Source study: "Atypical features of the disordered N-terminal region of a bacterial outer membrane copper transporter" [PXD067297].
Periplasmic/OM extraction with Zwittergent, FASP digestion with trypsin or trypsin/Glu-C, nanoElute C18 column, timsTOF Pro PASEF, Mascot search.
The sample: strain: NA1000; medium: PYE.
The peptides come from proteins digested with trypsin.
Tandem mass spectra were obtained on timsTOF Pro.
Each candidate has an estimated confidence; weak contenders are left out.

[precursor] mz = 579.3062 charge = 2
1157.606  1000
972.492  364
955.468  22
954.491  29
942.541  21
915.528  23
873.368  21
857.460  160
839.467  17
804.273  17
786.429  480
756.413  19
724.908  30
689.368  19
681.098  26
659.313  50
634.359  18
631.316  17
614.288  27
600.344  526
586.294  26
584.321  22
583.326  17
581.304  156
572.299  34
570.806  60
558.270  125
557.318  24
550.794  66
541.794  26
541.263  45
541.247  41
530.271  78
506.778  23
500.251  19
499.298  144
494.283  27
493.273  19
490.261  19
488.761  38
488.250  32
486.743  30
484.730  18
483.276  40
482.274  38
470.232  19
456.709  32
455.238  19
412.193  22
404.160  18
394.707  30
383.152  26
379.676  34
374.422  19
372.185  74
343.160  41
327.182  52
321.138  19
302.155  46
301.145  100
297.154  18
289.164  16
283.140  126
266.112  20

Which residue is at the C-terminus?
R (arginine).

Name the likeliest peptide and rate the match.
{"GKDAWTPLNR": 0.99}

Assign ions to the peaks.
m/z 283.140: b3-H2O
m/z 289.164: y2
m/z 301.145: b3
m/z 372.185: b4
m/z 482.274: y4-NH3
m/z 486.743: y8++
m/z 499.298: y4
m/z 530.271: a5
m/z 541.247: b5-NH3
m/z 541.794: y9-H2O++
m/z 550.794: y9++
m/z 558.270: b5
m/z 583.326: y5-NH3
m/z 600.344: y5
m/z 631.316: a6
m/z 659.313: b6
m/z 786.429: y6
m/z 839.467: y7-H2O
m/z 857.460: y7
m/z 954.491: y8-H2O
m/z 955.468: y8-NH3
m/z 972.492: y8
m/z 1157.606: p

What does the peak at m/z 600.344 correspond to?
The annotation at m/z 600.344 is y5, which stands for the last 5 residues (TPLNR), charge 1+.